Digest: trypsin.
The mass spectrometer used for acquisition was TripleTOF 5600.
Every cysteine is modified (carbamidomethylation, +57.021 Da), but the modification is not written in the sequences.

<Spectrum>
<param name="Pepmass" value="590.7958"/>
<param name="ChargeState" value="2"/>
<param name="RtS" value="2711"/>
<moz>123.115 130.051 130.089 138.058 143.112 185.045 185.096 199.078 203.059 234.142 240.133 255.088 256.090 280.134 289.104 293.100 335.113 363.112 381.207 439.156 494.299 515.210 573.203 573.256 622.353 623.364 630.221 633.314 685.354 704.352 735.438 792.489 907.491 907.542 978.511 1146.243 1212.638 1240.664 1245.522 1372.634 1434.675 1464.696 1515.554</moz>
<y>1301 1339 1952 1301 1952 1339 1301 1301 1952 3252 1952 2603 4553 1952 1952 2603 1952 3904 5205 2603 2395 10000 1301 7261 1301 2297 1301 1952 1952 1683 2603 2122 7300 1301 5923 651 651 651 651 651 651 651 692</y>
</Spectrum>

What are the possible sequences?
DSADGLQLFSK (confident)

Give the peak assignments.
234.142: y2, 256.090: b3-H2O, 381.207: y3, 494.299: y4, 622.353: y5, 735.438: y6, 907.491: y8, 978.511: y9

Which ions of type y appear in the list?
y2, y3, y4, y5, y6, y8 and y9.

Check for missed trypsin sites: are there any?
There are none.

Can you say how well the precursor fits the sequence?
Taking 590.7959 as the calculated m/z, the error equals -0.1 ppm.

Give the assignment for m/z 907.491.
m/z 907.491 is y8: the last 8 residues (DGLQLFSK), charge 1+.